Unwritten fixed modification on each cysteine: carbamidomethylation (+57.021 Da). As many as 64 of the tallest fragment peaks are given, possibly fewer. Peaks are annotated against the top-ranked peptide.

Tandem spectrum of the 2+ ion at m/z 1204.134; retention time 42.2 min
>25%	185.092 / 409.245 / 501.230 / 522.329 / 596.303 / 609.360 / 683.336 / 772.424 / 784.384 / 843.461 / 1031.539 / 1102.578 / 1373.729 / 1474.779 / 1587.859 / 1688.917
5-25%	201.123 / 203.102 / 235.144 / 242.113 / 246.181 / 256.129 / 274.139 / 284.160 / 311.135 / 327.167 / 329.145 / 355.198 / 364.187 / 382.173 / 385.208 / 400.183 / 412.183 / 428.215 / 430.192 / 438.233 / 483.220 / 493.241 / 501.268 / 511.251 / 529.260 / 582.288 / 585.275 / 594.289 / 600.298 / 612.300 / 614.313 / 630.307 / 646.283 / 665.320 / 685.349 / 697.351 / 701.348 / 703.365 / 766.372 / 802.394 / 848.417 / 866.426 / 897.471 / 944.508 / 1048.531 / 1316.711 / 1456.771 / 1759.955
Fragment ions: 246.181 -> y2, 409.245 -> y3, 522.329 -> y4, 609.360 -> y5, 772.424 -> y6, 843.461 -> y7, 944.508 -> y8, 1031.539 -> y9, 1102.578 -> y10, 1316.711 -> y12, 1373.729 -> y13, 1474.779 -> y14, 1587.859 -> y15, 1688.917 -> y16, 1759.955 -> y17, 203.102 -> b2, 1456.771 -> y14-H2O, 185.092 -> b2-H2O, 284.160 -> b3-H2O, 428.215 -> b5-H2O, 529.260 -> b6-H2O, 630.307 -> b7-H2O, 701.348 -> b8-H2O, 802.394 -> b9-H2O, 201.123 -> TV internal, 256.129 -> TTA-H2O internal, 274.139 -> TTA internal, 364.187 -> YSI internal
Sequences that fit:
- TTVSGTTATITGLTASTAYSIYVK (very strong, 99%)
PTMs: none
Chemical formula: C106H175N25O38
Matched intensity: 60%
From protein: Endonuclease I (Fjoh_4723, A5FAQ0)
Location: 319-342
Organism: Flavobacterium johnsoniae

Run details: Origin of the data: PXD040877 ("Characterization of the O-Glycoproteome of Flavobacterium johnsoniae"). Sample origin: Flavobacterium johnsoniae UW101. Recorded for this sample: strain: UW101; extract: SDS-PAGE gel bands, trypsin digest. Peptides were generated by digestion with trypsin. What were the spectra measured on? Orbitrap Fusion Lumos.